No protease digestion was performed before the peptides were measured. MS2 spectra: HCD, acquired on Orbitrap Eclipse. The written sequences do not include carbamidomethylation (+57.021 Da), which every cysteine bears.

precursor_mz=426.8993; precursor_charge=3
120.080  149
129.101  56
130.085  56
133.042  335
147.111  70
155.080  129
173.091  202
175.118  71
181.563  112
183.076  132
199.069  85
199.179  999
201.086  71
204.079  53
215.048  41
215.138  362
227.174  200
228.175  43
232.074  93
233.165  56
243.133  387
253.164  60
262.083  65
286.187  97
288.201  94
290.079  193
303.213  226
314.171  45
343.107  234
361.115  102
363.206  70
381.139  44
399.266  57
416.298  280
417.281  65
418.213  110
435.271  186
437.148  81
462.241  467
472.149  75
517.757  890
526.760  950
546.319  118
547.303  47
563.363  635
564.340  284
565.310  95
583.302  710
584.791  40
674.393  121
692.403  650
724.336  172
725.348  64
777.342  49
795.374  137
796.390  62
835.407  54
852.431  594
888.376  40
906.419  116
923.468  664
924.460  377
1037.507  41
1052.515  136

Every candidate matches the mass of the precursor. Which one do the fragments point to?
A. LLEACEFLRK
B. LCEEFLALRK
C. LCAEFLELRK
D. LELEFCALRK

A, sequence LLEACEFLRK. Ion types: b and y; matched: 12 for A, 4 for B, 4 for C and 7 for D.

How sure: 99%
Fragment ions: immonium F (120.08), y1-H2O (129.10), y1-NH3 (130.09), immonium C(cam) (133.04), y1 (147.11), int EA-CO (173.09), int EA-H2O (183.08), a2 (199.18), int EA (201.09), int AC-CO (204.08), int LE-CO (215.14), b2 (227.17), int AC (232.07), int LE (243.13), int CE-CO (262.08), y2-NH3 (286.19), int CE (290.08), y2 (303.21), int LEA (314.17), int EAC-H2O (343.11), int EAC (361.12), y3-NH3 (399.27), y3 (416.30), y6-NH3(2+) (418.21), int CEF (437.15), y7(2+) (462.24), y8-H2O(2+) (517.76), y8(2+) (526.76), y4 (563.36), y9(2+) (583.30), y5-H2O (674.39), y5 (692.40), y6-NH3 (835.41), y6 (852.43), y7 (923.47), y8 (1052.52)